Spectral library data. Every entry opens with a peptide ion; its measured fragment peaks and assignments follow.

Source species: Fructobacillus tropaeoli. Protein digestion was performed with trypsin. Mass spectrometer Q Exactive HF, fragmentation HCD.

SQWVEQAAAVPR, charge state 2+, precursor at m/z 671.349
60.045 (19%) <a(1)>
70.066 (10%) <immonium P>
72.081 (11%) <immonium V>
74.061 (3%)
74.595 (10%)
74.601 (6%)
86.097 (21%)
87.056 (3%)
101.071 (3%) <immonium Q>
105.066 (40%)
110.072 (13%)
112.087 (4%) <immonium R-NH3>
115.087 (2%)
120.081 (3%)
129.102 (3%)
130.066 (3%)
147.113 (3%)
157.109 (2%) <y(1)-H2O>
159.092 (38%) <immonium W>
169.134 (2%)
175.119 (11%) <y(1)>
181.061 (15%)
188.103 (3%) <a(2)>
198.087 (3%) <b(2)-H2O>
199.071 (10%) <b(2)-NH3>
201.123 (2%) <internal VE-CO>
212.139 (5%)
215.139 (4%)
216.098 (100%) <b(2)>
229.118 (2%) <internal VE>
230.114 (6%)
230.150 (2%)
234.125 (2%)
239.115 (2%)
241.133 (4%)
254.163 (2%) <y(2)-H2O>
255.145 (54%) <y(2)-NH3>
258.160 (23%) <internal WV-CO>
269.126 (3%)
272.171 (60%) <y(2)>
286.155 (10%) <internal WV>
287.133 (15%)
311.136 (2%)
330.166 (3%)
344.118 (2%)
357.151 (4%)
367.136 (2%)
371.240 (14%) <y(3)>
372.225 (10%)
381.167 (3%)
385.149 (6%) <b(3)-NH3>
399.176 (4%)
400.221 (8%)
402.177 (33%) <b(3)>
415.203 (4%)
442.277 (17%) <y(4)>
501.243 (5%) <b(4)>
513.314 (17%) <y(5)>
584.352 (18%) <y(6)>
627.357 (17%)
654.359 (4%)
712.409 (12%) <y(7)>
713.424 (2%)
841.451 (9%) <y(8)>
P(correct): 99%

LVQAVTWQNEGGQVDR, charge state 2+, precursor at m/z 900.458
72.081 (39%) <immonium V>
84.045 (26%) <immonium E-H2O>
86.097 (54%) <immonium L/I>
101.064 (5%)
101.071 (81%) <immonium Q>
101.079 (4%)
143.118 (3%) <internal AV-CO>
155.081 (3%)
159.091 (11%) <immonium W>
171.113 (7%) <internal AV>
172.107 (13%) <internal QA-CO>
175.119 (37%) <y(1)>
182.093 (5%)
183.078 (4%)
185.165 (59%) <a(2)>
200.103 (44%) <internal QA>
201.123 (5%) <internal VT>
212.886 (35%)
213.160 (38%) <b(2)>
228.134 (22%) <internal VQ>
253.167 (3%)
254.149 (7%) <internal AVT-H2O>
267.205 (3%)
271.176 (8%)
272.162 (4%) <internal AVT>
281.161 (6%)
282.145 (9%)
284.197 (11%)
288.134 (5%) <internal TW>
290.145 (21%) <y(2)>
296.194 (3%)
299.171 (55%) <internal VQA>
303.753 (8%)
313.189 (5%)
327.166 (28%)
341.218 (84%) <b(3)>
352.409 (3%)
353.219 (4%)
364.201 (4%)
365.183 (6%)
367.232 (11%)
370.245 (4%)
382.208 (10%)
383.195 (9%)
383.263 (6%)
384.262 (13%) <a(4)>
389.213 (10%) <y(3)>
395.228 (5%) <b(4)-NH3>
398.239 (10%) <internal VQAV>
400.219 (7%) <internal QAVT>
412.255 (100%) <b(4)>
466.303 (7%)
483.326 (10%) <a(5)>
495.296 (5%)
511.322 (12%) <b(5)>
513.306 (5%)
574.292 (5%) <y(5)>
594.367 (5%) <b(6)-H2O>
612.367 (6%) <b(6)>
631.318 (22%) <y(6)>
760.360 (4%) <y(7)>
874.398 (3%) <y(8)>
1289.361 (3%)
1350.715 (3%)
P(correct): 99%